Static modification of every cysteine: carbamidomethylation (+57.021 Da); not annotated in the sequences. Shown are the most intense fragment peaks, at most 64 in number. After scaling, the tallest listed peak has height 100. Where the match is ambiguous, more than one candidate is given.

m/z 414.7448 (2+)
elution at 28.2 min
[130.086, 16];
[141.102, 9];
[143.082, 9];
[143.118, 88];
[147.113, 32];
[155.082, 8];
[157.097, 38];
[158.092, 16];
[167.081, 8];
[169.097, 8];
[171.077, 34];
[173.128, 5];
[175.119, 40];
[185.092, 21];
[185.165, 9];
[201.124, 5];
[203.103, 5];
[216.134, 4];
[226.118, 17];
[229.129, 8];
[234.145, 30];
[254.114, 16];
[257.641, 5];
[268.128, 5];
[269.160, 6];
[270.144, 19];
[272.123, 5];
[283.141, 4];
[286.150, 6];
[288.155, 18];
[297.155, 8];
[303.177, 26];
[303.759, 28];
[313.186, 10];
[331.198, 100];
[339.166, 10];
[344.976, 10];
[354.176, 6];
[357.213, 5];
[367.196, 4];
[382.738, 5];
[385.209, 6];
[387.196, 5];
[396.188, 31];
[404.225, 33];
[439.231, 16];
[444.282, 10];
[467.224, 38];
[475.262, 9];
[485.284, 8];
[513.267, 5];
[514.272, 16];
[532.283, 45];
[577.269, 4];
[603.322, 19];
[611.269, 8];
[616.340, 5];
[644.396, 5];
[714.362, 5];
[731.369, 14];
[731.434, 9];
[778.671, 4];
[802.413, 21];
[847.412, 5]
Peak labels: 130.086 = y1-17, 147.113 = y1, 157.097 = a2, 167.081 = b2-18, 185.092 = b2, 216.134 = y2-18, 234.145 = y2, 254.114 = b3-18, 270.144 = int. SSI-18, 272.123 = b3, 288.155 = int. SSI, 313.186 = y3-18, 331.198 = y3, 357.213 = y7-18^2+, 367.196 = b4-18, 385.209 = b4, 444.282 = y4, 644.396 = y6, 731.434 = y7
Peptide call: PSSILPSK 99%
Modifications: none; Theoretical neutral mass: 827.4753 Da; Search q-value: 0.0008; Protein match: Microtubule-associated protein (MAP4, A0A3Q2LJQ0); Precursor neutral mass: 827.475 Da

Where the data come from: Sample: Equus caballus. Conditions of this sample: material: dental pulp of cheek tooth; extract: guanidine hydrochloride extract. Protease for the digest: trypsin. Instrument | Q Exactive HF.